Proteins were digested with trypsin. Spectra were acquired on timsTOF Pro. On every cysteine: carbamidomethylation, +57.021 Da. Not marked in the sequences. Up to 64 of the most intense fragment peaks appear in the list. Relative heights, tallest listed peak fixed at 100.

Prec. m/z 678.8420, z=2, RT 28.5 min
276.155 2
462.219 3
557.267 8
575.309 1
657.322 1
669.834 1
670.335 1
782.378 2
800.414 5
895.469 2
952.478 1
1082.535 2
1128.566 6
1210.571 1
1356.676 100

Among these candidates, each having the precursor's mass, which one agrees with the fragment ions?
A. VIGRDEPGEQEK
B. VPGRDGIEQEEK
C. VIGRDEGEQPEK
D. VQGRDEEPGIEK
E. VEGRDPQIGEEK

It is E, VEGRDPQIGEEK.

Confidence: near certain
What each peak is:
mz,ion
276.16,y2+
462.22,y4+
557.27,b5+
575.31,y5+
669.83,precursor-H2O++
670.34,precursor-NH3++
782.38,b7+
800.41,y7+
895.47,b8+
952.48,b9+
1128.57,y10+
1210.57,b11+
1356.68,precursor+